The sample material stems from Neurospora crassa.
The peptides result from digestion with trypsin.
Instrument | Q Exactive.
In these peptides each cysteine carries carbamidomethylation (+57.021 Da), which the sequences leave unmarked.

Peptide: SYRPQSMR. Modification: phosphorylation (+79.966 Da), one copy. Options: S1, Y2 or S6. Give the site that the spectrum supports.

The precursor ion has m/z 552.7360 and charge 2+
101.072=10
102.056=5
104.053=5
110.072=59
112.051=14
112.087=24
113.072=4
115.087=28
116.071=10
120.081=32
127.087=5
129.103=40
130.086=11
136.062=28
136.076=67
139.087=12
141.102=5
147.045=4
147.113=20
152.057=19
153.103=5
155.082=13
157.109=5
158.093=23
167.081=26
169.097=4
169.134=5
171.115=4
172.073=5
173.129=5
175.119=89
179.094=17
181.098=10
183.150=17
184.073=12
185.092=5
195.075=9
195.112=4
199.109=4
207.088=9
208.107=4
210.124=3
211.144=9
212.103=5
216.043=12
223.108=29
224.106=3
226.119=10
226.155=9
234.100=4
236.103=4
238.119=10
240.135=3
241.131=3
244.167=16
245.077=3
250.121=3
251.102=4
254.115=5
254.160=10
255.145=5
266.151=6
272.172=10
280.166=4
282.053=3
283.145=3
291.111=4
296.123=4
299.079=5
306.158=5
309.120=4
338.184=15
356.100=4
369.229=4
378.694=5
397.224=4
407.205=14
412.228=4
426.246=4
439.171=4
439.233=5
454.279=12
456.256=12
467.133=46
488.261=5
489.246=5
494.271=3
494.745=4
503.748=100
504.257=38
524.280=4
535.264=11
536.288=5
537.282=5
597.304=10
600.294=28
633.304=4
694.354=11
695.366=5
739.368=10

On the basis of b2 at 251.102, b3 at 407.205 and b4 at 504.257, the site that fits is S6, not Y2. On the basis of b2 at 251.102, b3 at 407.205 and b4 at 504.257, the site that fits is S6, not S1. The modification is placed on S6, which gives SYRPQS(+79.97)MR.

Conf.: confident
Explained peaks:
- 503.748: precursor-H3PO4²⁺
- 175.119: y1
- 136.076: imm(Y)
- 504.257: b4
- 223.108: a2
- 600.294: y5-H3PO4
- 112.087: imm(R-NH3)
- 158.093: y1-NH3
- 407.205: b3
- 101.072: imm(Q)
- 157.109: y1-H2O
- 378.694: y6-H3PO4²⁺
- 306.158: y2
- 104.053: imm(M)
- 251.102: b2